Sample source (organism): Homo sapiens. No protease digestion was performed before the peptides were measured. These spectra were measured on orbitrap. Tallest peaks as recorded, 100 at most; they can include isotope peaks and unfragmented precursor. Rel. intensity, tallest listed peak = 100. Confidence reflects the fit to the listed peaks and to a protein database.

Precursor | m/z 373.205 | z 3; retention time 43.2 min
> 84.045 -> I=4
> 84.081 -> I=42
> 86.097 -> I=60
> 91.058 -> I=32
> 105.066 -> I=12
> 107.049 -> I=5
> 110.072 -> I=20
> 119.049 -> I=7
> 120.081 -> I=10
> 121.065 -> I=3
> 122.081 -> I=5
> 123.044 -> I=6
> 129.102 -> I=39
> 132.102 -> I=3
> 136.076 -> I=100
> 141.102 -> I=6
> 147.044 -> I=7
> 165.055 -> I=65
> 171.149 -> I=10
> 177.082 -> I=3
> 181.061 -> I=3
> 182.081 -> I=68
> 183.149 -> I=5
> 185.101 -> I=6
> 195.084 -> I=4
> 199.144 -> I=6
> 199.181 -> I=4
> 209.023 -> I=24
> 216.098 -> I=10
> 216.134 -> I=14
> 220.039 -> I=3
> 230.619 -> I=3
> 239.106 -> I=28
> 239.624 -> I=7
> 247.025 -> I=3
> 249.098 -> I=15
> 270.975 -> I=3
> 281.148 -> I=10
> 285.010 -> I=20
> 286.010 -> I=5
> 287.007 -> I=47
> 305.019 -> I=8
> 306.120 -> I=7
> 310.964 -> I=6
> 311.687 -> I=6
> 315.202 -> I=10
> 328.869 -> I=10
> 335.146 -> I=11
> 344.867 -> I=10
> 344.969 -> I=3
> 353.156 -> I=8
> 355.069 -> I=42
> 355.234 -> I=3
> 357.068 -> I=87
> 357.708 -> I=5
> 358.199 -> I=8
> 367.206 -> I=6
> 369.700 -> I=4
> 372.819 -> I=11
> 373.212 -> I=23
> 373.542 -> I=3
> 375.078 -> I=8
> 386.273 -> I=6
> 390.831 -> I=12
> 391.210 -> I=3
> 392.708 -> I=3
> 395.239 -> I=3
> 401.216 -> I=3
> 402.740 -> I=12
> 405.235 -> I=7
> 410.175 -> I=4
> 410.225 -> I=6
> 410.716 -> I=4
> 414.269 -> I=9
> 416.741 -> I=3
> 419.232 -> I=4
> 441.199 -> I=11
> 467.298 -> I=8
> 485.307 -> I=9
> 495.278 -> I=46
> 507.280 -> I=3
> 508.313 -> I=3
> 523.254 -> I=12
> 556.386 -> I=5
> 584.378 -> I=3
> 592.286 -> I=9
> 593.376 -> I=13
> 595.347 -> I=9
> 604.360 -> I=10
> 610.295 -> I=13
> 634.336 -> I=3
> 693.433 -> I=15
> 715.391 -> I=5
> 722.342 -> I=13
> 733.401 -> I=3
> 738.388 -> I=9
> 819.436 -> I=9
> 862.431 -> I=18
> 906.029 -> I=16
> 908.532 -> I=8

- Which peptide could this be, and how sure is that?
  SQHGLSKVVY
Confidence: almost certain
Not ruled out: none

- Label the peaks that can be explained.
  136.076	Imm-Y
182.081	y1
86.097	Imm-L/I
84.081	Imm-K-NH3
110.072	Imm-H
610.295	b6
523.254	b5
335.146	b3-H2O
315.202	int(SKV)
281.148	y2
216.098	b2
414.269	int(SKVV)
738.388	b7
595.347	y5
592.286	b6-H2O
819.436	b8-H2O
353.156	b3
410.225	b8-H2O^2+
367.206	precursor-H2O^3+
369.700	b7^2+
419.232	b8^2+
84.045	Imm-Q-NH3
410.716	b8-NH3^2+
410.175	b4
177.082	b3^2+
507.280	y9-NH3^2+
508.313	y4

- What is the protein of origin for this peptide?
  Hyccin (HYCC1, Q9BYI3), residues 153 to 162.

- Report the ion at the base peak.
  The signal at m/z 136.076 corresponds to Imm-Y, namely the immonium ion of tyrosine.

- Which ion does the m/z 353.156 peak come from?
  Assignment for m/z 353.156: b3, i.e. the first 3 residues (SQH), charge 1+.

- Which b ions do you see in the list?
  b2, b3, b4, b5, b6, b7 and b8.